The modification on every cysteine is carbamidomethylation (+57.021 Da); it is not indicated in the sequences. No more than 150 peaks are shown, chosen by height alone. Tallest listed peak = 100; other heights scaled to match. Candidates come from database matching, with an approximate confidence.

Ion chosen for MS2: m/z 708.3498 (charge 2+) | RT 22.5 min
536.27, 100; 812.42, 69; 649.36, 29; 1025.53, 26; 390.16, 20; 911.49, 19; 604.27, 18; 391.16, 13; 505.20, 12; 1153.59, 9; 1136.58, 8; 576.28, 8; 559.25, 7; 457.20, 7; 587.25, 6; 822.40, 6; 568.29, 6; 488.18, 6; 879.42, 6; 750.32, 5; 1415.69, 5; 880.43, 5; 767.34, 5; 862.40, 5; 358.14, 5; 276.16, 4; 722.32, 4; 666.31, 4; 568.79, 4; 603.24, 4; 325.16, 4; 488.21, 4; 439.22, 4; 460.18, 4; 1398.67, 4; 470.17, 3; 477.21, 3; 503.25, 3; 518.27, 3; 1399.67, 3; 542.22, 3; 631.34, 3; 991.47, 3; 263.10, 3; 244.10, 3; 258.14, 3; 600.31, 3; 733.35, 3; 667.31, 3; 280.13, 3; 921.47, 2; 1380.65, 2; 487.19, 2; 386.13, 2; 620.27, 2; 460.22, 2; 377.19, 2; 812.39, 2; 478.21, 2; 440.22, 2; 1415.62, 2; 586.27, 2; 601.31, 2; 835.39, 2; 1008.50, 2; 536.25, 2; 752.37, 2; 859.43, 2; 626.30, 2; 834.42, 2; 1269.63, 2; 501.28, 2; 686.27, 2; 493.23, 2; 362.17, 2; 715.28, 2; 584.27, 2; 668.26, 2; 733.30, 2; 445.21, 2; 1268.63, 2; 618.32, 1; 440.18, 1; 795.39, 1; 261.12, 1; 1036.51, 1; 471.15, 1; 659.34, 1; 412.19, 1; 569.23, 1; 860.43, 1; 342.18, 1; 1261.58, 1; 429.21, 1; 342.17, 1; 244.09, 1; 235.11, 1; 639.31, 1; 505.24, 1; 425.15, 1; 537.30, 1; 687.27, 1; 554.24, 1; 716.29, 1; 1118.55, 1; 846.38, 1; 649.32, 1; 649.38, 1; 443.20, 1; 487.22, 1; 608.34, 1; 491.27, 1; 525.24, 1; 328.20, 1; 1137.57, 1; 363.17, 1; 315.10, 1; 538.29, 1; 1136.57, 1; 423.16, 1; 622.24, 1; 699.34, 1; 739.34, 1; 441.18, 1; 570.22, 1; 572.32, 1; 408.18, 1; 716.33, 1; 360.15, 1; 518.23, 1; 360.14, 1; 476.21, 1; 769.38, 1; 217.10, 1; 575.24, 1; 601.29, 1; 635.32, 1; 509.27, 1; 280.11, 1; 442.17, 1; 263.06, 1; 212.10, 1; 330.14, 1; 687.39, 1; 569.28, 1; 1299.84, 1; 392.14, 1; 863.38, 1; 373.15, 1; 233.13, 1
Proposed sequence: FDQNVYLPYEK, probability 0.99
Formula: C67H94N14O20
Monoisotopic mass: 1414.6769 Da
Precursor error: +5.8 ppm
Matched intensity: 61%
Cleavages seen: 8 of 10
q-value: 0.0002
Annotated peaks:
internal PY-CO 233.13
a2 235.11
y2-H2O 258.14
internal PY 261.12
b2 263.10
y2 276.16
internal QNV 342.18
internal DQN 358.14
b3-H2O 373.15
internal NVY 377.19
y3 439.22
internal DQNV 457.20
b4-H2O 487.19
b4-NH3 488.18
internal LPYE 503.25
b4 505.20
internal QNVY 505.24
y4-H2O 518.27
y4 536.27
y9-H2O++ 568.29
y9-H2O++ M+1 568.79
a5 576.28
b5-H2O 586.27
b5-NH3 587.25
b5 604.27
y10-NH3++ 626.30
y5-H2O 631.34
y5 649.36
p-H2O++ 699.34
a6 739.34
b6 767.34
y6-NH3 795.39
y6 812.42
y7 911.49
y8-NH3 1008.50
y8 1025.53
y9-NH3 1136.57
y9-NH3 M+1 1137.57
y9 1153.59
p 1415.69

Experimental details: Cleavage enzyme: trypsin. Instrument of acquisition: timsTOF Pro.